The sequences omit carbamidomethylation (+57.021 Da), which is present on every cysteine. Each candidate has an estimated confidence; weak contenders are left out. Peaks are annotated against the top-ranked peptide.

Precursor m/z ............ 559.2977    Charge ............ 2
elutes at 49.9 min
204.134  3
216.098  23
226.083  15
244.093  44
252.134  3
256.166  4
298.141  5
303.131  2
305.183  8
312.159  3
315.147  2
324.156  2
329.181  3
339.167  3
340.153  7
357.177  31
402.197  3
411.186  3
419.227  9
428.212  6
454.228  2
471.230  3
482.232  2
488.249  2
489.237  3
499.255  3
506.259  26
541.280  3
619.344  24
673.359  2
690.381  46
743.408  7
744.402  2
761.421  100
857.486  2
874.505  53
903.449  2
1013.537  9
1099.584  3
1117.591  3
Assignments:
* 204.134 = y2 +GK
* 305.183 = y3 +T
* 419.227 = y4 +N
* 506.259 = y5 +S
* 619.344 = y6 +L
* 690.381 = y7 +A
* 761.421 = y8 +A
* 874.505 = y9 +I
* 244.093 = b2 +NE
* 357.177 = b3 +I
* 428.212 = b4 +A
* 499.255 = b5 +A
* 402.197 = y4-NH3
* 488.249 = y5-H2O
* 489.237 = y5-NH3
* 673.359 = y7-NH3
* 743.408 = y8-H2O
* 744.402 = y8-NH3
* 857.486 = y9-NH3
* 226.083 = b2-H2O
* 339.167 = b3-H2O
* 340.153 = b3-NH3
* 411.186 = b4-NH3
* 482.232 = b5-NH3
* 216.098 = a2
* 329.181 = a3
* 1117.591 = p
* 256.166 = internal-IAA
* 303.131 = internal-SNT
Match: NEIAALSNTGK
ID confidence: near certain
Modifications: none
Theoretical neutral mass: 1116.5775 Da
Precursor mass error: +3.0 ppm
Matched intensity: 92%
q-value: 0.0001
Precursor neutral mass: 1116.581 Da

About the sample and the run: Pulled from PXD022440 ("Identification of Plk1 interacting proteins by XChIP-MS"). The biological material was derived from Xenopus laevis. Recorded for this sample: material: chromatin immunoprecipitate from sperm nuclei replicated in egg extract; extract: formaldehyde cross-linked chromatin immunoprecipitation, in-gel tryptic digest. Protease: trypsin. The spectra were recorded on TripleTOF 4600.